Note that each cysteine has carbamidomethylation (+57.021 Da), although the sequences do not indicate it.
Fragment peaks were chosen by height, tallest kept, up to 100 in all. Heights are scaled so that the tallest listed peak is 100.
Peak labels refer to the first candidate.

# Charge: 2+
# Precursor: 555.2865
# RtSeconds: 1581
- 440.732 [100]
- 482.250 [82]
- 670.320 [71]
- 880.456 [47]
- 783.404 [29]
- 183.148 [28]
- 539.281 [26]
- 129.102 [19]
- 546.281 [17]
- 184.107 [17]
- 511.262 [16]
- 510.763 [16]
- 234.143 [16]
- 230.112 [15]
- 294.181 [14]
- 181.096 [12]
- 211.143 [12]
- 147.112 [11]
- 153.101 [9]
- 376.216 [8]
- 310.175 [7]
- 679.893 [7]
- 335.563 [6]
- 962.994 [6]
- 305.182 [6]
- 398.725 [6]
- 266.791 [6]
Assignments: 147.112: y_1 +K, 234.143: y_2 +S, 305.182: y_3 +A, 376.216: y_4 +A, 539.281: y_5 +Y, 670.320: y_6 +M, 783.404: y_7 +I, 880.456: y_8 +P, 440.732: y_8^2, 230.112: b_3 +AGT, 129.102: y_1-18, 482.250: y_9-18^2, 510.763: y_10-18^2, 546.281: precursor-18^2, 183.148: internal-PI-28, 211.143: internal-PI, 511.262: y_10-18^2+i
Ranking: {"AGTPIMYAASK": "99%"}
Modified residues: none
Formula: C49H80N12O15S
Calculated mass: 1108.5587 Da
Intensity explained: 85%
Bonds covered: 8 of 10
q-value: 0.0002
Measured neutral mass: 1108.558 Da

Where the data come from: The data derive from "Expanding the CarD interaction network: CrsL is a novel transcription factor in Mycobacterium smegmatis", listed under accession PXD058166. The sample under study is from Mycolicibacterium smegmatis. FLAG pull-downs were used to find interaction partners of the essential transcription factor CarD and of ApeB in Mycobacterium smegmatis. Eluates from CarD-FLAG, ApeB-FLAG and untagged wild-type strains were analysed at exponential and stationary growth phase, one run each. The sample: material: cells; genotype: CarD-FLAG; treatment: anhydrotetracycline induction; dose: 1 ng/mL anhydrotetracycline; time: exponential phase (6 h); medium: Middlebrook 7H9 with 0.2% glycerol and 0.05% Tween 80; extract: anti-FLAG immunoprecipitation eluate. The digest was prepared with trypsin. Fragmentation: HCD; instrument: Orbitrap Fusion Lumos.